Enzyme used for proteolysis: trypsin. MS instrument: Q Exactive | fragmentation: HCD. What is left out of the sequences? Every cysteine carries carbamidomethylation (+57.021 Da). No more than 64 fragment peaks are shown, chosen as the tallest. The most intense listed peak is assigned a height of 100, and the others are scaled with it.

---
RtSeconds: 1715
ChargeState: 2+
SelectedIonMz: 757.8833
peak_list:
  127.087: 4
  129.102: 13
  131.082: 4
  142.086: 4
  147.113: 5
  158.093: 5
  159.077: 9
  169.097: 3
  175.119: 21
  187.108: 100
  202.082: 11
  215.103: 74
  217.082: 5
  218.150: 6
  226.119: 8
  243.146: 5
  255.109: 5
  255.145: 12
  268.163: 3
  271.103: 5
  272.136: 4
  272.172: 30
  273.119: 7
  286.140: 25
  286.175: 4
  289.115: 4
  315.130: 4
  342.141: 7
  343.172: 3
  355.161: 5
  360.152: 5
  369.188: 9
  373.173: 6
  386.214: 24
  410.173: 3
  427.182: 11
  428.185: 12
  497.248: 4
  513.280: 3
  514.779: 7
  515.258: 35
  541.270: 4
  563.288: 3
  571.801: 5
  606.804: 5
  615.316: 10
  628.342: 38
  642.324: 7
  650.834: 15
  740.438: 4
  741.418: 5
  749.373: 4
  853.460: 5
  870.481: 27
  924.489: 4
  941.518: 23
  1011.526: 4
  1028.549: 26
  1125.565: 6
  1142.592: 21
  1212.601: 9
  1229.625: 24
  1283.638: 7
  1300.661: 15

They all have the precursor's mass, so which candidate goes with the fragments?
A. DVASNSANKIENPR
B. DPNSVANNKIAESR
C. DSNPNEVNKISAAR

DVASNSANKIENPR, candidate A. A count of matched b and y ions gives 18 for A, 1 for B and 1 for C.

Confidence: 99%
What each peak is:
- y(1)+, 175.119
- y(2)+, 272.172
- y(3)+, 386.214
- y(4)+, 515.258
- y(5)+, 628.342
- y(7)+, 870.481
- y(8)+, 941.518
- y(9)+, 1028.549
- y(9)++, 514.779
- y(10)+, 1142.592
- y(10)++, 571.801
- y(11)+, 1229.625
- y(11)++, 615.316
- y(12)+, 1300.661
- y(12)++, 650.834
- b(2)+, 215.103
- b(3)+, 286.140
- b(4)+, 373.173
- y(1)-NH3+, 158.093
- y(2)-NH3+, 255.145
- y(3)-NH3+, 369.188
- y(4)-H2O+, 497.248
- y(7)-NH3+, 853.460
- y(8)-NH3+, 924.489
- y(9)-NH3+, 1011.526
- y(10)-NH3+, 1125.565
- y(10)-NH3++, 563.288
- y(11)-NH3+, 1212.601
- y(11)-NH3++, 606.804
- y(12)-NH3+, 1283.638
- y(12)-NH3++, 642.324
- b(4)-H2O+, 355.161
- a(2)+, 187.108
- p-NH3++, 749.373
- int. AS-CO, 131.082
- int. AS, 159.077
- int. SN, 202.082
- int. NK, 243.146
- int. ASN-H2O, 255.109
- int. SNS-H2O, 271.103
- int. ASN, 273.119
- int. SNS, 289.115
- int. ASNS, 360.152